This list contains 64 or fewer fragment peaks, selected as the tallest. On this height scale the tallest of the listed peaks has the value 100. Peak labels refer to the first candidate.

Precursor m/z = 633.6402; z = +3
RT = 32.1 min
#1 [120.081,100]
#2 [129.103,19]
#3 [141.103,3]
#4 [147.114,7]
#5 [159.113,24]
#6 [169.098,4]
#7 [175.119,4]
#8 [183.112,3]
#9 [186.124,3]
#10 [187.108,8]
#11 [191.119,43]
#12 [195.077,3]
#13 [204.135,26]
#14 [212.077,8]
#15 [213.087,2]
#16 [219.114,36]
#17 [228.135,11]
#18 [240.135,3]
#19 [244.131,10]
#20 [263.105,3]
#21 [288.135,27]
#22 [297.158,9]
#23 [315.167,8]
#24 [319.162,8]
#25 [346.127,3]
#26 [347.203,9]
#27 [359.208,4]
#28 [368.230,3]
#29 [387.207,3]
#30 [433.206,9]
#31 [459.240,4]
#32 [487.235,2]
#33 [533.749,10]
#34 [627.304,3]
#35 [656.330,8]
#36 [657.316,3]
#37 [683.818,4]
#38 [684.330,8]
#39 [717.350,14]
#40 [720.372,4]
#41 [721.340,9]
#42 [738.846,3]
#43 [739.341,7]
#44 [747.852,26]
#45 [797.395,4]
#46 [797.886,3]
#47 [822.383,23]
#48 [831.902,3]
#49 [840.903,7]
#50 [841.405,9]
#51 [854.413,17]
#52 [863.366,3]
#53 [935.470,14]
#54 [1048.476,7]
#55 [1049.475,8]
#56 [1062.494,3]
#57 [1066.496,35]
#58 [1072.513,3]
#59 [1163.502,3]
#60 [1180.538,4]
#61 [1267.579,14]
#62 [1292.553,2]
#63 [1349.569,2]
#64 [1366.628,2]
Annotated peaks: {"y(1) +K": 147.11, "y(2) +G": 204.14, "y(3) +D": 319.16, "y(4) +N": 433.21, "y(7) +GNI": 717.35, "y(8) +H": 854.41, "y(10) +PD": 1066.50, "y(10)++": 533.75, "y(11) +N": 1180.54, "y(12) +S": 1267.58, "y(13) +V": 1366.63, "y(13)++": 683.82, "y(15)++ +GA": 747.85, "y(16)++ +V": 797.40, "y(17)++ +S": 840.90, "b(2) +FA": 219.11, "y(1)-H2O": 129.10, "y(2)-H2O": 186.12, "y(2)-NH3": 187.11, "y(10)-H2O": 1048.48, "y(10)-NH3": 1049.48, "y(11)-NH3": 1163.50, "y(15)-H2O++": 738.85, "y(15)-NH3++": 739.34, "y(17)-H2O++": 831.90, "b(3)-H2O": 288.14, "b(4)-H2O": 387.21, "a(2)": 191.12, "int PD": 213.09, "int NI": 228.14, "int SVG": 244.13, "int ASVG": 315.17, "Imm-F": 120.08, "y(17)++ isotope": 841.41}
Shortlist:
1. FASVGAVSNPDHGNINDGK, probability 99%
Mods: none
Elemental formula: C80H123N25O29
Monoisotopic mass: 1897.8919 Da
Mass error: +3.6 ppm
Source protein: Large ribosomal subunit protein uL2 (rplB, Q57CR1)
Precursor neutral mass: 1897.899 Da
Peptide ends: one end was not made by the enzyme
Order not fixed by the main ion series: F1-A2, G5-A6, P10-D11, G13-I15

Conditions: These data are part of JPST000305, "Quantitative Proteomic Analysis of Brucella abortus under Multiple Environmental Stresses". Sampled organism(s): Brucella abortus. Enzymatic digestion was performed using trypsin. Acquisition instrument: Q Exactive.